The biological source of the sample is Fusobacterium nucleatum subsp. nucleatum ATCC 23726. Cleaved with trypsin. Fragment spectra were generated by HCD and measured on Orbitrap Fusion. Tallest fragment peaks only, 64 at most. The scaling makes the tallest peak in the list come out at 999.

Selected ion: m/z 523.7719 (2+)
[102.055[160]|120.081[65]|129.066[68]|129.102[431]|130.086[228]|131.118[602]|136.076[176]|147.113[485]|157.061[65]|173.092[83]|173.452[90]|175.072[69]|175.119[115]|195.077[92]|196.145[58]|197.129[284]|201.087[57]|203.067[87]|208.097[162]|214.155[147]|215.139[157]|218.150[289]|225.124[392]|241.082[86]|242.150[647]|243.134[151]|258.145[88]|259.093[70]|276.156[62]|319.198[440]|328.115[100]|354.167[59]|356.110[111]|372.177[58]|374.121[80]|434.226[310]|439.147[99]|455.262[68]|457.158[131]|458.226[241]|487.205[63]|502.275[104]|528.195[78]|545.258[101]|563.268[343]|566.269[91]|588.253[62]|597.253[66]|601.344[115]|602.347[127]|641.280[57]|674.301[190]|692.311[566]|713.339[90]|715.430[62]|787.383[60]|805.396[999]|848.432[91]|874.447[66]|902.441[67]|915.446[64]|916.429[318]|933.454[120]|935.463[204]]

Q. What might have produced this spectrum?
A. IQIEEDTAK - almost certain

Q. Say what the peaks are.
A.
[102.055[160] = imm. E|120.081[65] = unassigned|129.066[68] = unassigned|129.102[431] = y1-18|130.086[228] = y1-17|131.118[602] = unassigned|136.076[176] = unassigned|147.113[485] = y1|157.061[65] = unassigned|173.092[83] = int. TA|173.452[90] = unassigned|175.072[69] = unassigned|175.119[115] = unassigned|195.077[92] = unassigned|196.145[58] = unassigned|197.129[284] = unassigned|201.087[57] = unassigned|203.067[87] = unassigned|208.097[162] = unassigned|214.155[147] = a2|215.139[157] = int. IE-28|218.150[289] = y2|225.124[392] = b2-17|241.082[86] = int. EE-18|242.150[647] = b2|243.134[151] = int. IE|258.145[88] = unassigned|259.093[70] = int. EE|276.156[62] = unassigned|319.198[440] = y3|328.115[100] = unassigned|354.167[59] = int. IEE-18|356.110[111] = int. EED-18|372.177[58] = int. IEE|374.121[80] = int. EED|434.226[310] = y4|439.147[99] = unassigned|455.262[68] = unassigned|457.158[131] = unassigned|458.226[241] = y8-18(2+)|487.205[63] = int. IEED|502.275[104] = unassigned|528.195[78] = unassigned|545.258[101] = y5-18|563.268[343] = y5|566.269[91] = unassigned|588.253[62] = unassigned|597.253[66] = unassigned|601.344[115] = unassigned|602.347[127] = unassigned|641.280[57] = unassigned|674.301[190] = y6-18|692.311[566] = y6|713.339[90] = unassigned|715.430[62] = unassigned|787.383[60] = y7-18|805.396[999] = y7|848.432[91] = unassigned|874.447[66] = unassigned|902.441[67] = unassigned|915.446[64] = y8-18|916.429[318] = y8-17|933.454[120] = y8|935.463[204] = unassigned]

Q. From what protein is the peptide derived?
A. Aspartyl/glutamyl-tRNA(Asn/Gln) amidotransferase subunit B (gatB, Q8R680), residues 125 to 133.

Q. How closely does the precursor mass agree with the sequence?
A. The calculated m/z comes out at 523.7719, for an error of +0.1 ppm.

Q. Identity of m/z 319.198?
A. For m/z 319.198, the assignment is y3: the last 3 residues (TAK), charge 1+.